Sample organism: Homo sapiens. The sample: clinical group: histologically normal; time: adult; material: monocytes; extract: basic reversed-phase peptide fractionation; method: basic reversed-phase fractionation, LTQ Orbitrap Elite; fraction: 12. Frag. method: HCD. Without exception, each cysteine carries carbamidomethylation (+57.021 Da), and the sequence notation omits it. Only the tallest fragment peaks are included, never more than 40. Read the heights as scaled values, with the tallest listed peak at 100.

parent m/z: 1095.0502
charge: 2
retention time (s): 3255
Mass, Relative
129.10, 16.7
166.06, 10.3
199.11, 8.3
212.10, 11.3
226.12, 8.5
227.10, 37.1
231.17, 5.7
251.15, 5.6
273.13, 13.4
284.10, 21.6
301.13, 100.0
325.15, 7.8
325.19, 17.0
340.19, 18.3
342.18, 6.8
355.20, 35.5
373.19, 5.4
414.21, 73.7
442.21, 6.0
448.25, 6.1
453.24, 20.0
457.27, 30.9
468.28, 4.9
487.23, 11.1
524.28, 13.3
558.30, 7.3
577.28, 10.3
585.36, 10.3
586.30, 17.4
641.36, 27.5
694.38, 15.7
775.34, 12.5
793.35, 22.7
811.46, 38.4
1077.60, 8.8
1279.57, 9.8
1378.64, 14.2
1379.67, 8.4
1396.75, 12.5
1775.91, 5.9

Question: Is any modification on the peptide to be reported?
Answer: Negative.

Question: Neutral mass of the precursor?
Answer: Take the m/z, subtract 1.00728, multiply what remains by 2, and you get 2188.086 Da.

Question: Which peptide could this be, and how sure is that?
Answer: YHLYSEPQFNVPEKPELV (very high)

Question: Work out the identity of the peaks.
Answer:
199.11,internal EP-CO
226.12,internal PQ
227.10,internal EP
231.17,y2
251.15,internal HL
273.13,a2
301.13,b2
340.19,internal PEL
355.20,internal PEK
373.19,internal PQF
414.21,b3
457.27,y4
468.28,internal KPEL
487.23,internal PQFN
577.28,b4
585.36,y5
586.30,internal PQFNV
694.38,internal PEKPEL
775.34,b6-H2O
793.35,b6
811.46,y7
1279.57,b10
1378.64,b11
1396.75,y12

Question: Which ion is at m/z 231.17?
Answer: The peak at m/z 231.17 is y2: the last 2 residues (LV), charge 1+.